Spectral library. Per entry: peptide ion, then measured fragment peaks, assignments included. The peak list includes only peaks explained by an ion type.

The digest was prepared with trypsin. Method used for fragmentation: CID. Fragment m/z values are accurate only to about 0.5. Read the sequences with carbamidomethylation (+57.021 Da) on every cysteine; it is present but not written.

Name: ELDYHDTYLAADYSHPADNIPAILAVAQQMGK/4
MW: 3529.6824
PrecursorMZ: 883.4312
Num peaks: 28
335.28 2 y3
463.33 4 y4
473.33 2 y9++
574.31 5 y5-NH3
575.45 2 y5-NH3 iso1
591.31 11 y5
592.33 4 y5 iso1
613.83 2 y12++
645.35 2 y6-NH3
662.35 21 y6
663.41 5 y6 iso1
744.44 4 y7-NH3
761.39 14 y7
762.40 2 y7 iso1
900.78 37 b24+++
924.58 52 b25+++
945.57 7 y9
957.56 36 b26+++
981.17 23 y19++ or b27+++
1110.26 61 b30+++
1129.76 11 y11
1130.86 2 y11 iso1
1144.29 10 b20-H2O++
1153.30 100 b20++
1226.74 3 y12
1227.87 2 y12 iso1
1237.39 33 b22++
1293.90 24 b23++
Probability correct: 99%

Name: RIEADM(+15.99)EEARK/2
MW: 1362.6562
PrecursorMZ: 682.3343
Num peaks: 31
253.18 9 b2-NH3
270.25 13 b2
356.35 15 y3-H2O
357.33 22 y3-NH3
371.34 15 a3
374.32 94 y3
382.32 34 b3-NH3
399.30 77 b3
400.35 15 b3 iso1
442.40 11 a4
453.34 45 b4-NH3
454.35 10 b4-NH3 iso1
470.31 56 b4
471.36 14 b4 iso1
485.39 8 y4-H2O
486.35 9 y4-NH3
503.32 34 y4
585.27 18 b5
609.52 43 b10++
761.47 12 y6-H2O
779.41 100 y6
780.40 49 y6 iso1
861.42 35 b7
862.50 12 b7 iso1
965.50 14 y8
973.52 11 b8-NH3
990.45 98 b8
991.45 50 b8 iso1
1061.44 10 b9
1062.47 7 b9 iso1
1094.61 9 y9
Probability correct: 99%